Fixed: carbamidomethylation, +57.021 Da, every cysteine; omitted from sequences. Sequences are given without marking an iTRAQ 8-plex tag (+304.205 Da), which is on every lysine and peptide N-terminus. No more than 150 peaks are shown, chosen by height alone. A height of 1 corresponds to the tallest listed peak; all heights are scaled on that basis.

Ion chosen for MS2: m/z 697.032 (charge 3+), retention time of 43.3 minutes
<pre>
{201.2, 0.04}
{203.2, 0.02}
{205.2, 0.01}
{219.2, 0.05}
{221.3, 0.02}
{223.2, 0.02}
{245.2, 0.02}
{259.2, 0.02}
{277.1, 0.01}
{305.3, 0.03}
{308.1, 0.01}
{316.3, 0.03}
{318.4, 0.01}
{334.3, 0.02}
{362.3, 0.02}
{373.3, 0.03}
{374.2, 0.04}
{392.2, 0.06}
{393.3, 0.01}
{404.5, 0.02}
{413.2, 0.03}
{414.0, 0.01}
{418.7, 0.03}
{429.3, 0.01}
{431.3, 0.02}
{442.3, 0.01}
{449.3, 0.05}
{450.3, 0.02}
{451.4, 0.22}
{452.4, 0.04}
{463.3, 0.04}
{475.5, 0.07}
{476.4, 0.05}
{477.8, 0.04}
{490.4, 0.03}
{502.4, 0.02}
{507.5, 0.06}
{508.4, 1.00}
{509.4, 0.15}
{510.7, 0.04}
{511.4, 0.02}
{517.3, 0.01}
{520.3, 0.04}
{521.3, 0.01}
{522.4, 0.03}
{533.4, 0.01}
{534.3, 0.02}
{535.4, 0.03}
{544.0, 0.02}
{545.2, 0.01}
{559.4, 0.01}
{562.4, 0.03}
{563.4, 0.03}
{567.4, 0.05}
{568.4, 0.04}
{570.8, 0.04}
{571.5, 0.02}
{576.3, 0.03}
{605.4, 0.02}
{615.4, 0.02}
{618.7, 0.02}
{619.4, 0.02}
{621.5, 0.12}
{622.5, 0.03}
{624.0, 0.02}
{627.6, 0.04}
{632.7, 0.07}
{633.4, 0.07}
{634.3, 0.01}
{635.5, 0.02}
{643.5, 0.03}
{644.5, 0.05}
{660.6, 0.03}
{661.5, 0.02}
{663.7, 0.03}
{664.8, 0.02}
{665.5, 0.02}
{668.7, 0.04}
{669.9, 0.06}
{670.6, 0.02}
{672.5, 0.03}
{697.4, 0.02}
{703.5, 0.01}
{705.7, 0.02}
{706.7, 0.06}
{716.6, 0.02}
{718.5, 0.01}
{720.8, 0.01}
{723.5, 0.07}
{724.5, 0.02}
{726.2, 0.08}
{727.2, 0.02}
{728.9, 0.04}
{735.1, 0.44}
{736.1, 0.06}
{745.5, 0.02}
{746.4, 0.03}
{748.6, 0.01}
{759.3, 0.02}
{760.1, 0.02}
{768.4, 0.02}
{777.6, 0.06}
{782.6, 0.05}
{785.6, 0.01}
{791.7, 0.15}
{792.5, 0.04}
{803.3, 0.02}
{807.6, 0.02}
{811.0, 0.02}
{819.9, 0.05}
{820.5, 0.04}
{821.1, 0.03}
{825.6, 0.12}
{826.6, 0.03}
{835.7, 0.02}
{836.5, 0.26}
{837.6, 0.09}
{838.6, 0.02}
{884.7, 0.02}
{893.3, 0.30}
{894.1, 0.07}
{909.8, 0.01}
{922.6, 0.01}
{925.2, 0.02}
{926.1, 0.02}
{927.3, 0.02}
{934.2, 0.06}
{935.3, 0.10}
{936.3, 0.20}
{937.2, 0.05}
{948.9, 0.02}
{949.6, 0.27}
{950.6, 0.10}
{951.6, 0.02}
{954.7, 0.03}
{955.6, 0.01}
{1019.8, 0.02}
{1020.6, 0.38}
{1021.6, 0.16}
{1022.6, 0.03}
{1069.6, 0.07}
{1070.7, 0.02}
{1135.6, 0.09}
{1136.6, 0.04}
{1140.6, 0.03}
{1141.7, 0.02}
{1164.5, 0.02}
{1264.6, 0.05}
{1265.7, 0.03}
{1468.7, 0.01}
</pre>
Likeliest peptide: GNSCILADEM[Oxidation]GLGK [99%]
Monoisotopic mass: 2088.0805 Da
Share of listed intensity explained: 53%
From protein: Chromodomain helicase DNA binding protein 1 (Predicted) (Chd1, A6KB55)
Order not shown by the fragments: N2-C4, M10-G11
Fragment assignments: b1+ at 362.3 | y1+ at 451.4 | y1+ isotope at 452.4 | y2-H2O+ at 490.4 | y2+ at 508.4 | y2+ isotope at 509.4 | y3+ at 621.5 | y3+ isotope at 622.5 | y9++ at 627.6 | y4-H2O+ at 660.6 | b4+ at 723.5 | b4+ isotope at 724.5 | b11-H2O++ at 726.2 | b11++ at 735.1 | b12++ at 791.7 | y5+ at 825.6 | y5+ isotope at 826.6 | b5+ at 836.5 | b5+ isotope at 837.6 | b6+ at 949.6 | b6+ isotope at 950.6 | y6+ at 954.7 | y6+ isotope at 955.6 | b7+ at 1020.6 | b7+ isotope at 1021.6 | y7+ at 1069.6 | y7+ isotope at 1070.7 | b8+ at 1135.6 | b8+ isotope at 1136.6 | y8+ at 1140.6 | y8+ isotope at 1141.7 | b9+ at 1264.6 | b9+ isotope at 1265.7

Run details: This sample is of Rattus rattus origin. Sample conditions: material: INS-1E insulinoma cells; strain: INS-1E. The proteins had been digested by trypsin. MS/MS on LTQ Orbitrap Velos, fragmentation by CID. MS2 resolution: low (0.5 m/z tolerance).